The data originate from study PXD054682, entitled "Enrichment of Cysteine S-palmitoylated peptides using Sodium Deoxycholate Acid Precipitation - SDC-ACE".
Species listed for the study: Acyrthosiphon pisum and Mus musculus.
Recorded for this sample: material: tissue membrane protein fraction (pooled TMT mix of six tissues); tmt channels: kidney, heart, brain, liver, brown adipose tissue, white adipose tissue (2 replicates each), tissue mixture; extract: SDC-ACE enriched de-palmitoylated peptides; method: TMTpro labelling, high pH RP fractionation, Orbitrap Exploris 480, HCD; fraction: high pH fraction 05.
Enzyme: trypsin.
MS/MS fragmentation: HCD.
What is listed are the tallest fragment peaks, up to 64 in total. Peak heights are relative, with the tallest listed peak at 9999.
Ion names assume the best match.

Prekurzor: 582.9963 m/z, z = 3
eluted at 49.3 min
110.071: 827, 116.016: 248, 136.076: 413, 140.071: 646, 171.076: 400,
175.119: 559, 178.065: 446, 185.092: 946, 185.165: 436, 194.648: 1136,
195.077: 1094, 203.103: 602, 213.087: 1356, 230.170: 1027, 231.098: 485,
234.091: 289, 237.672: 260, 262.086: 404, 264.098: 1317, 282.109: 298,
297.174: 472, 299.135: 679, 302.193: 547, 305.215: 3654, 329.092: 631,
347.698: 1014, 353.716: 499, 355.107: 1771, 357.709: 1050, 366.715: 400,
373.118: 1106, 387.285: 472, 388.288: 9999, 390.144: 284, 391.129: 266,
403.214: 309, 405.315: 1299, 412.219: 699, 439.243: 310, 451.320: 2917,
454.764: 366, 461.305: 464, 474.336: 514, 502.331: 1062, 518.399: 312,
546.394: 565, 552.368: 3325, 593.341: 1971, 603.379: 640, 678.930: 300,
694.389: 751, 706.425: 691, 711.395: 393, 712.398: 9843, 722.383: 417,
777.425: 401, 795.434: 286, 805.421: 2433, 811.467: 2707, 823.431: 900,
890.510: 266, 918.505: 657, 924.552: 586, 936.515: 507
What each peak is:
451.320 y1+
552.368 y2+
712.398 y3+
811.467 y4+
924.552 y5+
678.930 y6++
231.098 b2+
391.129 b3+
823.431 b4+
412.219 b4++
936.515 b5+
694.389 y3-H2O+
347.698 y3-H2O++
213.087 b2-H2O+
373.118 b3-H2O+
805.421 b4-H2O+
403.214 b4-H2O++
918.505 b5-H2O+
203.103 a2+
795.434 a4+
234.091 internal TC(cam)-CO
262.086 internal TC(cam)
518.399 internal K(tmtpro)L-CO
546.394 internal K(tmtpro)L
593.341 internal C(cam)K(tmtpro)
706.425 internal C(cam)K(tmtpro)L
305.215 whole tag
Suggested sequence: ETC(cam)K(tmtpro)LVC(cam)TK(tmtpro)
Conf.: confident, 99%
Calculated monoisotopic mass: 1745.9665 Da; Mass error: +0.3 ppm; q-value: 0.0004; Source protein: Transmembrane 9 superfamily member 2 (Tm9sf2, P58021); Protein's organism: Mus musculus; Order not shown by the fragments: E1-T2